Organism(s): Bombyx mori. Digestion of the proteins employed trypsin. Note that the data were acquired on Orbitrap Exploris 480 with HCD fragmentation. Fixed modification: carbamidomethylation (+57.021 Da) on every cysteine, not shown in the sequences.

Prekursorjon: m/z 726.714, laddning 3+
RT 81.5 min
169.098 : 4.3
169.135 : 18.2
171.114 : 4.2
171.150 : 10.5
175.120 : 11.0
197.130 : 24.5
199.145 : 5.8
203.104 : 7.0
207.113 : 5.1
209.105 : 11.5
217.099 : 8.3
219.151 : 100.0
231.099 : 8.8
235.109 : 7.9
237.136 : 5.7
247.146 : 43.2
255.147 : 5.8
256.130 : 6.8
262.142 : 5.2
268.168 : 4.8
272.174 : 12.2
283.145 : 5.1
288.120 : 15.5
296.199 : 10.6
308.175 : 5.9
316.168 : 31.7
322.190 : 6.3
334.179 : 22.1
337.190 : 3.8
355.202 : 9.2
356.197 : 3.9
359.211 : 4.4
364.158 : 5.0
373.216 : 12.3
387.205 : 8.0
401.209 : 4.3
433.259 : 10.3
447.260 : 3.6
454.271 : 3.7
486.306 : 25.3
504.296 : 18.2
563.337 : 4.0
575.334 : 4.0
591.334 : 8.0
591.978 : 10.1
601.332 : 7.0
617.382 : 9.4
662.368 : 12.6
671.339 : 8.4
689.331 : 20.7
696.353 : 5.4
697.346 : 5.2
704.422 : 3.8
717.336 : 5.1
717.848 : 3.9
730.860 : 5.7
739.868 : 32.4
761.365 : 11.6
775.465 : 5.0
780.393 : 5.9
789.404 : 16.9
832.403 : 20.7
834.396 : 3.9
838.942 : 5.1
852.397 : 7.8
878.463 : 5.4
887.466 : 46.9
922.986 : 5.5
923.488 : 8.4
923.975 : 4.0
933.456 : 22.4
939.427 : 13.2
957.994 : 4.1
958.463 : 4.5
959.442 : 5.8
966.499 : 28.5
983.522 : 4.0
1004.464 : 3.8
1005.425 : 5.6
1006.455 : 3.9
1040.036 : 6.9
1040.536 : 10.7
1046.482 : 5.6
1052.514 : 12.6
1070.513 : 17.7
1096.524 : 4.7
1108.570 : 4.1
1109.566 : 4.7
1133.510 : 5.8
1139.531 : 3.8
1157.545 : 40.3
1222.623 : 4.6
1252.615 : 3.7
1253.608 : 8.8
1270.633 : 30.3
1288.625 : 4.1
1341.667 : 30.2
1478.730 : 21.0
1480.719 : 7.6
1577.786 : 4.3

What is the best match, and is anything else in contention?
VFSAPVVHAISHTACDITPR
Confidence in the match: high

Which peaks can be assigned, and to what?
169.098,AP internal
169.135,PV-CO internal
171.150,VV-CO internal
175.120,y1
197.130,PV internal
199.145,VV internal
207.113,FS-CO internal
209.105,HA internal
217.099,FS-H2O internal
219.151,a2
235.109,FS internal
237.136,VH internal
247.146,b2
255.147,y2-NH3
256.130,SAP internal
268.168,APV internal
272.174,y2
296.199,PVV internal
308.175,VHA internal
316.168,b3-H2O
322.190,HAI internal
334.179,b3
355.202,SAPV internal
356.197,y3-NH3
387.205,b4-H2O
433.259,PVVH internal
486.306,y4
504.296,PVVHA internal
601.332,b6
617.382,PVVHAI internal
671.339,y12++
730.860,y13-H2O++
739.868,y13++
761.365,y6
780.393,b15-H2O++
789.404,b15++
832.403,y7
838.942,y15++
878.463,y16-H2O++
887.466,y16++
922.986,y17++
923.488,y17++ iso1
933.456,y8
957.994,y18-NH3++
966.499,y18++
1040.036,y19++
1040.536,y19++ iso1
1052.514,y9-H2O
1070.513,y9
1139.531,y10-H2O
1157.545,y10
1252.615,y11-H2O
1253.608,y11-NH3
1270.633,y11
1341.667,y12
1478.730,y13
1577.786,b15
Probably mixed in: TEGLLSYPEVCGK, 2+, precursor 726.86. Ions: b2 231.099, b3 288.120, b4 401.209, y6 689.331, y7 852.397, y8 939.427, y11 1222.623